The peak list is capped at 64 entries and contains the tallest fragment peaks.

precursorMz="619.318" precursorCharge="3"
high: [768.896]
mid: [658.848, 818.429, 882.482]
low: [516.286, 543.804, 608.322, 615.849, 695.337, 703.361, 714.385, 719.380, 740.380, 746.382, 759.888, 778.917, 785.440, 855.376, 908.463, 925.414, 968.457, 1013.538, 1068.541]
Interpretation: GYVGYTEGGQLTEAVRR (good, 90%)
PTMs: none; Calculated monoisotopic mass: 1854.9224 Da; Intensity explained: 76%; Backbone bonds with an ion: 6 of 16; Termini: one end was not made by the enzyme
Identified fragments:
m/z 768.896: y14++
m/z 818.429: y15++
m/z 658.848: y12++
m/z 740.380: y13++
m/z 543.804: y10++
m/z 759.888: y14-H2O++
m/z 608.322: y11++
m/z 714.385: y6-NH3

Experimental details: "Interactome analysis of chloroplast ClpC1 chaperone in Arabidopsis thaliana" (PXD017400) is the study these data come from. Biological source: Arabidopsis thaliana. Sample details: material: rosette leaf, StrepTactin affinity eluate. Proteolysis: trypsin. Acquisition was done on Q Exactive.